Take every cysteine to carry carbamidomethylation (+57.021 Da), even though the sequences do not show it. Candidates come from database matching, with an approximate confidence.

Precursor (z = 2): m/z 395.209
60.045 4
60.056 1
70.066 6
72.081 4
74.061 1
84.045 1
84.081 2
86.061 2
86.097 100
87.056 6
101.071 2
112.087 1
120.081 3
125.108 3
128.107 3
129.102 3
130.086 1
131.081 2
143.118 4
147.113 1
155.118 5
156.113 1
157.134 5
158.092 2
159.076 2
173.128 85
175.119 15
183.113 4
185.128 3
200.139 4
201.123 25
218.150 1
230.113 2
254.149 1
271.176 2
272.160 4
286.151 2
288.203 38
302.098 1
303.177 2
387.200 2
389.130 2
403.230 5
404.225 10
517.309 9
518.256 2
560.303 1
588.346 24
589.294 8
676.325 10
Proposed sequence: LSADDIR
Confidence: uncertain, 50%
Lower-ranked matches: LSADDLR (uncertain, 50%)
The sequence fits with Ile and with Leu.
Observed mass: 788.403 Da
Matched peaks under the best match: 175.119 [y1] | 288.203 [y2] | 403.230 [y3] | 518.256 [y4] | 589.294 [y5] | 676.325 [y6] | 201.123 [b2] | 272.160 [b3] | 158.092 [y1-NH3] | 271.176 [y2-NH3] | 183.113 [b2-H2O] | 254.149 [b3-H2O] | 173.128 [a2] | 131.081 [int(SA-CO)] | 159.076 [int(SA)] | 302.098 [int(ADD)] | 389.130 [int(SADD)] | 60.045 [immonium S] | 86.097 [immonium L/I] | 112.087 [immonium R-NH3]

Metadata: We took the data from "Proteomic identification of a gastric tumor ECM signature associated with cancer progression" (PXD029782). The sample derives from Homo sapiens. Tissue fragments decellularized (hypotonic buffer, 0.1% SDS, DNase); ECM homogenized in urea, reduced with DTT, alkylated with iodoacetamide, digested with PNGaseF and trypsin/Lys-C; label-free nanoLC-MS/MS on Ultimate 3000 with Q Exactive. The sample: material: normal distant gastric mucosa ECM (decellularized); clinical group: gastric adenocarcinoma patient. Cleavage enzyme: trypsin. Precursors were fragmented using HCD; instrument: Q Exactive.